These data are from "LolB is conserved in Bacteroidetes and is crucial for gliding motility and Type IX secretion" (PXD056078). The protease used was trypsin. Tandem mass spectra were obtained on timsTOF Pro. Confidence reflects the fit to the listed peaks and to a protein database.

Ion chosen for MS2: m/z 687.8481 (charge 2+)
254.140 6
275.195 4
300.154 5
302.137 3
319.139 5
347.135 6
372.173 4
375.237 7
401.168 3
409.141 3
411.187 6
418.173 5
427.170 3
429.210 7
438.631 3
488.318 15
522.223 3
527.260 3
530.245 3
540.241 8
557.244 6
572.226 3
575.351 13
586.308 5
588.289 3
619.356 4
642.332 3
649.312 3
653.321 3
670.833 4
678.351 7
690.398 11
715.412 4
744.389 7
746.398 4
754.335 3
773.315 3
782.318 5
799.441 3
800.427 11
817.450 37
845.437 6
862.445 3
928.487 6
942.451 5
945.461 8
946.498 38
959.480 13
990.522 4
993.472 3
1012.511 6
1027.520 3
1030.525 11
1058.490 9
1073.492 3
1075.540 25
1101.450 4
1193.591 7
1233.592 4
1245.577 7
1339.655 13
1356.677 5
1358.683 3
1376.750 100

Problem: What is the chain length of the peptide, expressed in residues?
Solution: 12 residues.

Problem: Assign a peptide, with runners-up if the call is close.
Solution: EGLEEQNSLSLR, probability 99%

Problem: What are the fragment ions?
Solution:
  300.15 b_3+
  375.24 y_3+
  411.19 b_4-H2O+
  488.32 y_4+
  575.35 y_5+
  586.31 y_10-NH3++
  782.32 b_7-H2O+
  799.44 y_7-H2O+
  800.43 y_7-NH3+
  817.45 y_7+
  928.49 y_8-H2O+
  946.50 y_8+
  1075.54 y_9+

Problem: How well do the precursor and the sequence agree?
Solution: The calculated value is m/z 687.8466, and the resulting error is +2.2 ppm.

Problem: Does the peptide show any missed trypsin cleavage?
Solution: None.

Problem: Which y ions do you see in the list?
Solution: y3, y4, y5, y7, y8 and y9.